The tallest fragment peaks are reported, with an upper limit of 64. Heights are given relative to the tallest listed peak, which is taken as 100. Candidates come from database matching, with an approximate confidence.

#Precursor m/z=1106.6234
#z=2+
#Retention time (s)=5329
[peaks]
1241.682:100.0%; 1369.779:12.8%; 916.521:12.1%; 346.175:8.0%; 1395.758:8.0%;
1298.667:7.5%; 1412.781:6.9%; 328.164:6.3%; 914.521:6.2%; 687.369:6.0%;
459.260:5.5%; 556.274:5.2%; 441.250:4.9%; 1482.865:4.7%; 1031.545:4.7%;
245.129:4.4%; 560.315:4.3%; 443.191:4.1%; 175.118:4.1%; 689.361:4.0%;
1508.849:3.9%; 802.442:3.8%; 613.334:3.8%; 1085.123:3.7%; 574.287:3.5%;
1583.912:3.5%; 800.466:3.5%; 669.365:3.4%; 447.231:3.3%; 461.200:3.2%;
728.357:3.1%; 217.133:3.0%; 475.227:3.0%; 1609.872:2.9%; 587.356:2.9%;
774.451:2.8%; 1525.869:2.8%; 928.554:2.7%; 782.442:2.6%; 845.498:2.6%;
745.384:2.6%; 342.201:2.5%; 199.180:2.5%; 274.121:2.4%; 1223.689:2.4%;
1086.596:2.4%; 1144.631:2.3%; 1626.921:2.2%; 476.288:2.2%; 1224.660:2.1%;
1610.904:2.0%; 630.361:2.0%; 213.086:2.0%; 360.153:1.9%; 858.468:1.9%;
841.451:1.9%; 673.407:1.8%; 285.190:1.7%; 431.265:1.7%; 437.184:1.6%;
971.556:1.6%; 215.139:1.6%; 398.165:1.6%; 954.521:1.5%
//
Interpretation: IIDPFTLK(carb)PLDAATILSNAR
Match probability: 90%
Formula: C100H166N26O30; Theoretical neutral mass: 2211.2263 Da; Mass error: +2.7 ppm; Share of listed intensity explained: 69%; Bond coverage: 13 of 19; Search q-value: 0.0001; Order not shown by the fragments: I1-D3, P4-F5, S17-A19
Labelled peaks: y1 at 175.12, y4 at 447.23, y5 at 560.32, y6 at 673.41, y7 at 774.45, y9 at 916.52, y10 at 1031.55, y11 at 1144.63, y12 at 1241.68, y13 at 1412.78, y14 at 1525.87, y15 at 1626.92, b3 at 342.20, b6 at 687.37, b7 at 800.47, b8 at 971.56, y12-H2O at 1223.69, y12-NH3 at 1224.66, y13-NH3 at 1395.76, y14-NH3 at 1508.85, y15-NH3 at 1609.87, b6-H2O at 669.37, b7-H2O at 782.44, b8-NH3 at 954.52, a2 at 199.18, int DP at 213.09, int TL at 215.14, int PF-CO at 217.13, int PF at 245.13, int LK(carb) at 285.19, int PFT-H2O at 328.16, int PFT at 346.18, int DPF at 360.15, int PFTL at 459.26, int DPFT at 461.20, int PFTLK(carb) at 630.36

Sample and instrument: organism=Dreissena polymorpha. Proteolytic enzyme: trypsin. The mass spectrometer used for acquisition was Q Exactive.